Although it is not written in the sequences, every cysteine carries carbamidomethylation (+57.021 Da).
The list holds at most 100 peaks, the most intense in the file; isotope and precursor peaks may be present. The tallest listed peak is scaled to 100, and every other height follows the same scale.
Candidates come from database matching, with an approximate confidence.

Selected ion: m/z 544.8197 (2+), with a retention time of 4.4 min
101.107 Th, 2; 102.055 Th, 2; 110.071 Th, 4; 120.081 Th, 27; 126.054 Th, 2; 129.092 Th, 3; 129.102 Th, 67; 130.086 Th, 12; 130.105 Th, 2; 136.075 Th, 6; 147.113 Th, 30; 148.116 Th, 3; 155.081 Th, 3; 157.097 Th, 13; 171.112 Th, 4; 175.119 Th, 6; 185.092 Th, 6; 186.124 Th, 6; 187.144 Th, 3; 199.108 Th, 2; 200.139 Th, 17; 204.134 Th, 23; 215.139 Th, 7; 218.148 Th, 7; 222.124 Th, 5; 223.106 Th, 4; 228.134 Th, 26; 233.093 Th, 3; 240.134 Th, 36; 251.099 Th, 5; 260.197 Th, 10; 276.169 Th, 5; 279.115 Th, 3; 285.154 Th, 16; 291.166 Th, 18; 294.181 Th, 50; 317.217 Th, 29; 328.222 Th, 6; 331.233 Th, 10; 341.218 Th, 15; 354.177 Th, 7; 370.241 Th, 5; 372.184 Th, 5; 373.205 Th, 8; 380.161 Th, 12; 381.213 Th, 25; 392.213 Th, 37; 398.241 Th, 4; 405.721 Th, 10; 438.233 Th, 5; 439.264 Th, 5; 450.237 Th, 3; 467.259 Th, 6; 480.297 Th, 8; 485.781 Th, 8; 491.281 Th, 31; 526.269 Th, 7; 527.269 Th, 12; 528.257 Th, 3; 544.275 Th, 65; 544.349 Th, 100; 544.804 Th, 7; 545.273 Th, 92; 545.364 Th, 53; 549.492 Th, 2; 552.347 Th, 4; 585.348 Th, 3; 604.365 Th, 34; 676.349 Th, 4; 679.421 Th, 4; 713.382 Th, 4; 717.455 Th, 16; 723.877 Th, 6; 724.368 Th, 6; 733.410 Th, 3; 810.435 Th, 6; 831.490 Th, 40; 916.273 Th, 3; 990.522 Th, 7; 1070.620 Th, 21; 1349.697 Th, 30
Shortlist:
1) EKNLLVTSGK - 0.99
PTMs: none; Molecular formula: C47H85N13O16; Explained intensity: 33%; Backbone bonds with an ion: 9 of 9; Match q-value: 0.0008; Order not fixed by the main ion series: none
Interpreted peaks: 101.107 (Imm-K); 102.055 (a1); 129.102 (y1-H2O); 130.086 (y1-NH3); 130.105 (y1-H2O M+1); 147.113 (y1); 148.116 (y1 M+1); 186.124 (y2-H2O); 204.134 (y2); 240.134 (b2-H2O); 291.166 (y3); 341.218 (int NLL); 354.177 (b3-H2O); 372.184 (b3); 392.213 (y4); 467.259 (b4-H2O); 480.297 (y9++); 491.281 (y5); 604.365 (y6); 717.455 (y7); 831.490 (y8)

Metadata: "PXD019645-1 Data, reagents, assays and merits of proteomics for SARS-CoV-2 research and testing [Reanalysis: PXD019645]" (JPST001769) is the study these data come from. Proteins were proteolysed with trypsin. The instrument used was Orbitrap Fusion Lumos.